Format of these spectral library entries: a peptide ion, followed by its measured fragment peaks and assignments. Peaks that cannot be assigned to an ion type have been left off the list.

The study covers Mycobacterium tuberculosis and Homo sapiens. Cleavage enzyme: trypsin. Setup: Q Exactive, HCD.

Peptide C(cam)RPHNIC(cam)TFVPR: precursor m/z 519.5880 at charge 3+
110.071	53	imm H
112.087	12	imm R-NH3
120.081	79	imm F
133.043	17	a_1+
158.092	14	y_1-NH3+
175.118	56	y_1+
186.123	17	y_3++
197.128	14	internal-VP
249.121	13	internal-TF
255.144	49	y_2-NH3+
272.172	47	y_2+
276.128	61	b_4++
300.111	25	b_2-NH3+
317.138	19	b_2+
333.150	100	b_5++
371.240	13	y_3+
389.691	14	b_6++
391.143	11	internal-C(cam)TF-H2O
409.152	12	internal-C(cam)TF
523.253	16	a_4+
551.248	58	b_4+
619.355	43	y_5+
665.292	22	b_5+
779.386	58	y_6+
892.469	10	y_7+
Confidence in the match: 0.99